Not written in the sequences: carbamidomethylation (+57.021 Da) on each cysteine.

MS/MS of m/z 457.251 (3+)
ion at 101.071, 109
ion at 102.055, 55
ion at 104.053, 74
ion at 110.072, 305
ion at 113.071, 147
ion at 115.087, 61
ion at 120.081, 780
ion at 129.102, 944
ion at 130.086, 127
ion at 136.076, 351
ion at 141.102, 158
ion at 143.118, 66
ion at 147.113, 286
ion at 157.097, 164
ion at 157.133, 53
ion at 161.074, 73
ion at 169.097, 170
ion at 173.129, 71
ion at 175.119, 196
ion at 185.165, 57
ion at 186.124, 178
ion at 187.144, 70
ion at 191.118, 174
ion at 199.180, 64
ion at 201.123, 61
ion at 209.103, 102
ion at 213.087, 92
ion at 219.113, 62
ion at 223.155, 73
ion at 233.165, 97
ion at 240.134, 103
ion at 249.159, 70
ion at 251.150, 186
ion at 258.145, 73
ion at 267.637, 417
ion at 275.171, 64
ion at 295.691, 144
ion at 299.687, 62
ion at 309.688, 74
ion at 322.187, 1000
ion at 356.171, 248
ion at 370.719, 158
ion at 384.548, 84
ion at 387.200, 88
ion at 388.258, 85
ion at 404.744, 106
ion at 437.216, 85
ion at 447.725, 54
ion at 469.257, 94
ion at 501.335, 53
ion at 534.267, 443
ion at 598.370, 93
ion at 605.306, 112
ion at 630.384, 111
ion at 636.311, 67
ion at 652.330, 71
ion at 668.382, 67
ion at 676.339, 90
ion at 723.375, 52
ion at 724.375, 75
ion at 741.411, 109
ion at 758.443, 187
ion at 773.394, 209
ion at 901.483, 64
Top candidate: FAHLKPAAPDFR
Match confidence: 99%
Alternatives: none in contention
PTMs: none
Elemental formula: C65H96N18O15
Calculated mass: 1368.7303 Da
Explained intensity: 52%
Bond coverage: 10 of 11
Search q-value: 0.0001
Measured neutral mass: 1368.731 Da
Order not shown by the fragments: F1-A2
Annotation: 175.119 y1, 322.187 y2, 437.216 y3, 534.267 y4, 267.637 y4++, 605.306 y5, 676.339 y6, 773.394 y7, 387.200 y7++, 901.483 y8, 384.548 y10+++, 219.113 b2, 356.171 b3, 469.257 b4, 191.118 a2, 141.102 PA-CO internal, 169.097 PA internal, 209.103 AH internal, 213.087 PD internal, 223.155 HL-CO internal, 240.134 PAA internal, 251.150 HL internal, 110.072 imm. H, 120.081 imm. F

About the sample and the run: The protease here was trypsin.